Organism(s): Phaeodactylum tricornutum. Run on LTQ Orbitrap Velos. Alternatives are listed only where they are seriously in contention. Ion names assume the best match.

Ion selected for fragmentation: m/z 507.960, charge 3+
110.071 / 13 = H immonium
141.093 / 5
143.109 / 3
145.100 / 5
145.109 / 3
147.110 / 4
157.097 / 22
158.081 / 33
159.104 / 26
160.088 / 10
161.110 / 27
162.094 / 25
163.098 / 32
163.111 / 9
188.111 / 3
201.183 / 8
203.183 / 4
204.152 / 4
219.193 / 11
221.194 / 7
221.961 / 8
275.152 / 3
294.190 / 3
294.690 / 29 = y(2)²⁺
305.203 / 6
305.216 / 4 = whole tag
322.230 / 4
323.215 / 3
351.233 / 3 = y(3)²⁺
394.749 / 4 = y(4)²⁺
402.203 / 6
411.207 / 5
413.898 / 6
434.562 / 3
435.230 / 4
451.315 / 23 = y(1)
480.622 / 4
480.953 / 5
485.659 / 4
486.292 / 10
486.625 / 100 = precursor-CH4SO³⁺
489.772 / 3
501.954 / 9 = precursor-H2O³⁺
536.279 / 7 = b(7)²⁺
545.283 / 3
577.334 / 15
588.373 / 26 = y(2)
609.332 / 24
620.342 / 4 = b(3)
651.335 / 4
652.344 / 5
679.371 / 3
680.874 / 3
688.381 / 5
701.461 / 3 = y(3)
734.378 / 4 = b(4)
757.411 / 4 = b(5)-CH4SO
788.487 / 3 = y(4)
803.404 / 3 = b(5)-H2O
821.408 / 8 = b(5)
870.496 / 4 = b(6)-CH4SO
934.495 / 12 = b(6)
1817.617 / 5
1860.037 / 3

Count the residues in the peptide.
8 amino acid residues.

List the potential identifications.
(itraq8)-PM(ox)ANSLHK(itraq8)
Confidence in the match: 0.90
Not ruled out: (itraq8)-P(ox)MANSLHK(itraq8) - 0.10
These differ only in where the modification sits.